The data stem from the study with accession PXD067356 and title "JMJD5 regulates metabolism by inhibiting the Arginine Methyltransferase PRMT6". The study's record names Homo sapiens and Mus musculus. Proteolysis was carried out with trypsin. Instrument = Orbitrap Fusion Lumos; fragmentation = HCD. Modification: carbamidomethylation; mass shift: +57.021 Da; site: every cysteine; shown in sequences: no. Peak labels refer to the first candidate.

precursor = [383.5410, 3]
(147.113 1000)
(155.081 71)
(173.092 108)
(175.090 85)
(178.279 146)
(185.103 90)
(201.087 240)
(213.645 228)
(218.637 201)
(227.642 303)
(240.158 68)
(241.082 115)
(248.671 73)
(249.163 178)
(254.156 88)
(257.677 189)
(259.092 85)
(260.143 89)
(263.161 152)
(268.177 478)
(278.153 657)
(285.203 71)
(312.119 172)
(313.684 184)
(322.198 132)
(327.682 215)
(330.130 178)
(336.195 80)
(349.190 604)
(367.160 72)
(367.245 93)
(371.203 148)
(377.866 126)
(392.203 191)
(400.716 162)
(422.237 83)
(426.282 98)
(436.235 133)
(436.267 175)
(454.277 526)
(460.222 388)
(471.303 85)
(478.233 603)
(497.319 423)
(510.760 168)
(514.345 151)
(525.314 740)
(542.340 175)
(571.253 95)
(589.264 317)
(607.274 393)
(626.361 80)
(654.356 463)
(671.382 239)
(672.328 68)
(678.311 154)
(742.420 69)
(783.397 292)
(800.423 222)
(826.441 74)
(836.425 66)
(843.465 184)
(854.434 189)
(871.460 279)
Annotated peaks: 147.113: y1 +K, 278.153: y2 +M, 349.190: y3 +A, 478.233: y4 +E, 607.274: y5 +E, 678.311: y6 +A, 510.760: y9^2+ +RVS, 285.203: b2 +KR, 471.303: b4 +VS, 542.340: b5 +A, 671.382: b6 +E, 336.195: b6^2+, 800.423: b7 +E, 400.716: b7^2+, 871.460: b8 +A, 436.235: b8^2+, 260.143: y2-H2O, 460.222: y4-H2O, 589.264: y5-H2O, 268.177: b2-NH3, 367.245: b3-NH3, 454.277: b4-NH3, 227.642: b4-NH3^2+, 525.314: b5-NH3, 263.161: b5-NH3^2+, 654.356: b6-NH3, 327.682: b6-NH3^2+, 783.397: b7-NH3, 392.203: b7-NH3^2+, 854.434: b8-NH3, 514.345: a5, 843.465: a8, 377.866: parent-NH3^3+, 173.092: internal-AE-CO, 201.087: internal-AE, 241.082: internal-EE-H2O, 259.092: internal-EE, 312.119: internal-AEE-H2O, 330.130: internal-AEE
Putative peptide: KRVSAEEAMK
Confidence in the match: secure, 99%
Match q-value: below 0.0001; Source protein: Cyclin-dependent kinase 17 (CDK17, Q00537); Location: 460-469; Order taken from the database: V3-S4